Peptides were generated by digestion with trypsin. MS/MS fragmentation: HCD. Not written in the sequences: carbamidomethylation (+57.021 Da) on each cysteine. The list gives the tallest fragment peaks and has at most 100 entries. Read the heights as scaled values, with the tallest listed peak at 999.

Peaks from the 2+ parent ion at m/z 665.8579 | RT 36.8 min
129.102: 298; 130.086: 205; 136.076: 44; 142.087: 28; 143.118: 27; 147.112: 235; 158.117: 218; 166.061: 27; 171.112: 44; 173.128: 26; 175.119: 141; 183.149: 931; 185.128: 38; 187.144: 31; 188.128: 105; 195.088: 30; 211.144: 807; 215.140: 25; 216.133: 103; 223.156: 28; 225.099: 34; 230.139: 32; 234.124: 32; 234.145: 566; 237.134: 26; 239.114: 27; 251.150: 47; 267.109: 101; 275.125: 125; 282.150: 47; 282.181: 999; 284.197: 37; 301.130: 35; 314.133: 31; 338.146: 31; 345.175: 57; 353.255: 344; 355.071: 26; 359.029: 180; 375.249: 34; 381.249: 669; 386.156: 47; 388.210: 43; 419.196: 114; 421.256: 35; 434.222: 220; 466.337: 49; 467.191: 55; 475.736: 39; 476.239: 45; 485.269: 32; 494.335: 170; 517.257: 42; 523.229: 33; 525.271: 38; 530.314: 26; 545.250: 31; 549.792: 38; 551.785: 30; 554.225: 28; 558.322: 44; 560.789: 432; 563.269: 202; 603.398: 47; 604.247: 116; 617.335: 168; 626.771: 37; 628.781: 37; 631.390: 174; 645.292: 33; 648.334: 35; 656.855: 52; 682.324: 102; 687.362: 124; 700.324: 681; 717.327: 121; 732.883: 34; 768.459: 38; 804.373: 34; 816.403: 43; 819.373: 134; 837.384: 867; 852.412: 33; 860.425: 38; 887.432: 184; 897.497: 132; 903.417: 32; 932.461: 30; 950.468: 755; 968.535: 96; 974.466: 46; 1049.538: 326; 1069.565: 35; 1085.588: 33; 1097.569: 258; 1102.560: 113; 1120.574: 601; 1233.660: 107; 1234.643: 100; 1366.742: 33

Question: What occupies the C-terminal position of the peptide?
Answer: Lysine (K).

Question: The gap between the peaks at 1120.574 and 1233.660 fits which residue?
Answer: Measured gap 113.086 versus residue mass 113.084: a match to leucine or isoleucine (L/I).

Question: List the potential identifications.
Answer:
1. PLAVIHHEAESK (firm)

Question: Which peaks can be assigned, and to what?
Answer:
  147.112 y1
  234.145 y2
  434.222 y4
  563.269 y5
  700.324 y6
  837.384 y7
  419.196 y7^2
  950.468 y8
  475.736 y8^2
  1049.538 y9
  525.271 y9^2
  1120.574 y10
  560.789 y10^2
  1233.660 y11
  617.335 y11^2
  211.144 b2
  282.181 b3
  381.249 b4
  494.335 b5
  631.390 b6
  768.459 b7
  897.497 b8
  968.535 b9
  1097.569 b10
  129.102 y1-18
  130.086 y1-17
  216.133 y2-18
  345.175 y3-18
  545.250 y5-18
  682.324 y6-18
  819.373 y7-18
  932.461 y8-18
  1102.560 y10-18
  551.785 y10-18^2
  183.149 a2
  353.255 a4
  466.337 a5
  603.398 a6
  656.855 p-18^2
  143.118 internal AV-28
  171.112 internal AV
  185.128 internal LA
  223.156 internal IH-28
  239.114 internal HE-28
  251.150 internal IH
  267.109 internal HE
  275.125 internal HH
  284.197 internal LAV
  338.146 internal HEA
  388.210 internal IHH
  421.256 internal AVIH
  467.191 internal HEAE
  476.239 y8^2 M+1

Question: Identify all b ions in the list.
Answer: b2, b3, b4, b5, b6, b7, b8, b9 and b10.

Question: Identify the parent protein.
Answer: Transforming growth factor beta receptor type 3 (TGFBR3, Q03167), residues 751 to 762.

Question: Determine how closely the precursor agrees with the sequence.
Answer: Taking 665.8593 as the calculated m/z, the error equals -2.1 ppm.

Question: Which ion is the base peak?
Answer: The signal at m/z 282.181 corresponds to b3, namely the first 3 residues (PLA), charge 1+.